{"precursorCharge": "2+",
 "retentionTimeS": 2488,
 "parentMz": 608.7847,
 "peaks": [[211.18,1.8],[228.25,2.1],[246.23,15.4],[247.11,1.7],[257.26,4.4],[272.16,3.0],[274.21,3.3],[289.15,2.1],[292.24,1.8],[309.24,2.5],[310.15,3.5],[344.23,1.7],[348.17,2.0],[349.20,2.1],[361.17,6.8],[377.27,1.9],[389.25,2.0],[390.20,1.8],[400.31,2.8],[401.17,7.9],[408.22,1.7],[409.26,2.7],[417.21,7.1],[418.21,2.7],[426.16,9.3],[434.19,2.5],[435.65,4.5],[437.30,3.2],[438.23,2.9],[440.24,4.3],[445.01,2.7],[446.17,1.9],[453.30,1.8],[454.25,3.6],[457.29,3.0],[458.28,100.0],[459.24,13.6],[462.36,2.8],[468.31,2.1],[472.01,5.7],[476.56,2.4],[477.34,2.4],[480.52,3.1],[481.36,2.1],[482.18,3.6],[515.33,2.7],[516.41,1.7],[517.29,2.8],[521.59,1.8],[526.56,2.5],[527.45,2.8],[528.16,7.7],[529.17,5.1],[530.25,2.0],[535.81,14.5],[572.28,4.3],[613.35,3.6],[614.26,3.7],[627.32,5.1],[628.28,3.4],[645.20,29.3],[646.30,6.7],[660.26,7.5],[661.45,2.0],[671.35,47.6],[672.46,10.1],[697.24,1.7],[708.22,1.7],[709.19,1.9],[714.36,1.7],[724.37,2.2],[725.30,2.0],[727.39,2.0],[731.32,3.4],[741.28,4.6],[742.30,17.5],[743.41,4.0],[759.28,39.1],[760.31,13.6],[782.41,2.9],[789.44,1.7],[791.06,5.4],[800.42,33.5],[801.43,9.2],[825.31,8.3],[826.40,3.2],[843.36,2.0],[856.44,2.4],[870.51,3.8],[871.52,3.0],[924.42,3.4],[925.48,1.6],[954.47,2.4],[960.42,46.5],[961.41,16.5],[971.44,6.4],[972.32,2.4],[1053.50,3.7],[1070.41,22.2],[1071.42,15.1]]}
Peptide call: GAQC(cam)EVNPDVK [99%]
Molecular formula: C49H81N15O19S
Theoretical neutral mass: 1215.5554 Da
Error: -0.4 ppm
Bond coverage: 8 of 10
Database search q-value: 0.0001
Organism: Bdellovibrio bacteriovorus
Measured neutral mass: 1215.555 Da
Order not shown by the fragments: G1-Q3
Assignments: y2 +VK = 246.23, y3 +D = 361.17, y4 +P = 458.28, y5 +N = 572.28, y6 +V = 671.35, y7 +E = 800.42, y8 +C(cam) = 960.42, b4 = 417.21, b6 +EV = 645.20, b7 +N = 759.28, b8 +P = 856.44, b9 +D = 971.44, b10 +V = 1070.41, y4-H2O = 440.24, y7-H2O = 782.41, y9-H2O^2+ = 535.81, b5-H2O = 528.16, b6-H2O = 627.32, b7-H2O = 741.28, b7-NH3 = 742.30, b10-NH3 = 1053.50, a7 = 731.32, b4 isotope = 418.21, y4 isotope = 459.24, b6 isotope = 646.30, y6 isotope = 672.46, b7-NH3 isotope = 743.41, b7 isotope = 760.31, y7 isotope = 801.43, y8 isotope = 961.41, b9 isotope = 972.32

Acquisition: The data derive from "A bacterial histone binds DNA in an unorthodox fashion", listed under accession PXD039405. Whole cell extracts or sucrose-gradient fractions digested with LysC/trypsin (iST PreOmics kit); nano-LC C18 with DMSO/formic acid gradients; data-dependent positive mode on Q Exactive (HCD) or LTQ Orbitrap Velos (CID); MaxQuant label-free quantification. The sample: organism: Bdellovibrio bacteriovorus; material: cells; extract: sucrose gradient top fraction (soluble cytosolic proteins); method: LTQ Orbitrap Velos, CID, 120 min stepped gradient. Digestion was done with trypsin. MS/MS fragmentation: CID. Fragments were measured at unit resolution, so match them within 0.5 m/z.